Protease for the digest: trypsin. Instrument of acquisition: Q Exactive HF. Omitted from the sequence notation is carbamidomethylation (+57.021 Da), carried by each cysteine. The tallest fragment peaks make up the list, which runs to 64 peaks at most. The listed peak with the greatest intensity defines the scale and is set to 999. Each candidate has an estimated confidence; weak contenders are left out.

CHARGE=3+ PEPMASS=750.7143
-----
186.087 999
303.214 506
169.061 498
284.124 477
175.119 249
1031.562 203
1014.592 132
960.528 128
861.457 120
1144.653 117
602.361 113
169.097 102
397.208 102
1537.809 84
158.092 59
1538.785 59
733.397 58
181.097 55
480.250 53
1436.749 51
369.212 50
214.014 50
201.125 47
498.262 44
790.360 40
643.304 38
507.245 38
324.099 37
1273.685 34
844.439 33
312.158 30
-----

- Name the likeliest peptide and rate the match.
  GQMPADITYEIAVQMLADKR [0.99]

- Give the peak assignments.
  158.092  a2
169.061  b2-NH3
169.097  internal PA
175.119  y1
186.087  b2
284.124  internal PAD
303.214  y2
397.208  internal PADI
507.245  internal ITYE
602.361  y5
733.397  y6
844.439  y7-NH3
861.457  y7
960.528  y8
1031.562  y9
1144.653  y10
1273.685  y11
1436.749  y12
1537.809  y13

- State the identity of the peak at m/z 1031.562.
  That peak, m/z 1031.562, is y9: the last 9 residues (AVQMLADKR), charge 1+.